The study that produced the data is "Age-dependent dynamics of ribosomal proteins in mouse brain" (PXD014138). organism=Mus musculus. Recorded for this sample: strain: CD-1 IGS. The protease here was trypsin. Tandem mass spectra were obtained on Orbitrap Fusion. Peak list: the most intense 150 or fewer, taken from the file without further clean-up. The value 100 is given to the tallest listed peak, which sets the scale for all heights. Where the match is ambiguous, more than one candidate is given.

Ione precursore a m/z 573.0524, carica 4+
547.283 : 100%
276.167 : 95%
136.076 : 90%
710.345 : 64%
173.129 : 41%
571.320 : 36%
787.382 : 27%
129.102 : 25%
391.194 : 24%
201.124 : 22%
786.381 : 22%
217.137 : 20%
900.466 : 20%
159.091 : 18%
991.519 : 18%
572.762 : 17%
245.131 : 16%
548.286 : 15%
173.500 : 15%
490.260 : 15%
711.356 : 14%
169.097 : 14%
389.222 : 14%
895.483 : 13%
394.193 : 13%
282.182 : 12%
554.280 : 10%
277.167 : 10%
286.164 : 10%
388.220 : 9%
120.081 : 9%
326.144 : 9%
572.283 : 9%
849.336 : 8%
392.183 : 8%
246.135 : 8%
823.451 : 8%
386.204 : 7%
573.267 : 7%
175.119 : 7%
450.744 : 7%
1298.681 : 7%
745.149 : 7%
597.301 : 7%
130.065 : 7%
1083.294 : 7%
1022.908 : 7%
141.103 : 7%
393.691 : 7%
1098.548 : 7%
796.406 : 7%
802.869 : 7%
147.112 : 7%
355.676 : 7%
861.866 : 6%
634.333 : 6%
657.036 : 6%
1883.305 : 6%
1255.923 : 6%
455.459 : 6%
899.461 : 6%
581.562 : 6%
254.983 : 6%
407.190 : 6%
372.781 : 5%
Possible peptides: {"SLGQWLQEEKVPAIYGVDTR": 0.90}
Monoisotopic mass: 2288.1801 Da; Error: +0.2 ppm; Protein: Carbamoyl-phosphate synthase [ammonia], mitochondrial (Cps1, Q8C196); Position in protein: 148-167; Protein's organism: Mus musculus; Measured neutral mass: 2288.180 Da; Residues whose order the peaks leave open: S1-L2, G3-Q4, W5-V11, P12-I14
Ions assigned: y5 547.283, y2 276.167, immonium Y 136.076, y6 710.345, a2 173.129, y3 391.194, b2 201.124, b16 2+ 900.466, immonium W 159.091, y9 991.519, y5 13C 548.286, y4 490.260, int(PA) 169.097, int(PAI) 282.182, b4 386.204, y1 175.119, b11 1298.681, int(PA-CO) 141.103, b7-NH3 796.406, y6 2+ 355.676